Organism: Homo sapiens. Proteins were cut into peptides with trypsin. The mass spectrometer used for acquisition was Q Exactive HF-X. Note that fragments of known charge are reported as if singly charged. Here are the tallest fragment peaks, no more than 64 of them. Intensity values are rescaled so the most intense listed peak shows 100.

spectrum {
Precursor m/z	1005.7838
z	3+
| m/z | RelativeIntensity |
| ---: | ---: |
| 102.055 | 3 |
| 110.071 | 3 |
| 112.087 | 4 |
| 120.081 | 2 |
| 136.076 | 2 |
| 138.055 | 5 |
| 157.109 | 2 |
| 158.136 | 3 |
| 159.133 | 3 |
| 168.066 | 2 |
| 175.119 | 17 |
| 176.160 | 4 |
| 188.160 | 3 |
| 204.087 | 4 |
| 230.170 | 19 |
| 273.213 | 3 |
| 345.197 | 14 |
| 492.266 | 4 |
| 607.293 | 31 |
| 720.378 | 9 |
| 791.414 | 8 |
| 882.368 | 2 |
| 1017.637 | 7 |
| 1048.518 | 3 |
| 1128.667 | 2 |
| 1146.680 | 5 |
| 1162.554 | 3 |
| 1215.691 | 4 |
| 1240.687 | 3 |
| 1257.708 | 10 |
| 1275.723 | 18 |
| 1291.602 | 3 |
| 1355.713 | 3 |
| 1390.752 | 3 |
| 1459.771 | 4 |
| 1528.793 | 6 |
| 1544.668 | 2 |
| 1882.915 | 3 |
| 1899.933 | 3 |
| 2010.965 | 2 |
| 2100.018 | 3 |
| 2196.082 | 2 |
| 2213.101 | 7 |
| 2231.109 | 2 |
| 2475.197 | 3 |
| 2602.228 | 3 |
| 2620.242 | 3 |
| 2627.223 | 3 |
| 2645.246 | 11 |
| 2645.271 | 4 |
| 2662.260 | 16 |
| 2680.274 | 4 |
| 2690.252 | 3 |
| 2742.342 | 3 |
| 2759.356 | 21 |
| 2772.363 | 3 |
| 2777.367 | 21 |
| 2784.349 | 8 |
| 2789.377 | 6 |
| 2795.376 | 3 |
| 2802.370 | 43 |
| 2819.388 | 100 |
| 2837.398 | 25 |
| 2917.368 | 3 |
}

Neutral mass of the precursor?
The value is 3014.330 Da, the product of (m/z − 1.00728) and 3.

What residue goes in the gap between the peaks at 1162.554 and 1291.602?
The observed gap, 129.048, agrees with the residue mass of glutamate (E), 129.043.

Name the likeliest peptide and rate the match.
[+229.1629]-DFDIAEQNES[+79.9663]S[+79.9663]DEESLRK[+229.1629]ER (99%)

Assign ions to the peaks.
102.055	imm E
112.087	imm R-NH3
120.081	imm F
157.109	y1-H2O+
175.119	y1+
230.170	intact tag
345.197	b1+
492.266	b2+
607.293	b3+
720.378	b4+
791.414	b5+
1017.637	y6+
1048.518	b7+
1128.667	y7-H2O+
1146.680	y7+
1162.554	b8+
1257.708	y8-H2O+
1275.723	y8+
1291.602	b9+
1390.752	y9+
1459.771	y10-H3PO4+

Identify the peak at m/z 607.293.
Ion b3+ is the peak at m/z 607.293: the first 3 residues (DFD), charge 1+.

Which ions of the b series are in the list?
b1, b2, b3, b4, b5, b7, b8 and b9.

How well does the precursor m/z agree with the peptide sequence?
The mass error is -0.6 ppm, as the calculated m/z is 1005.7844.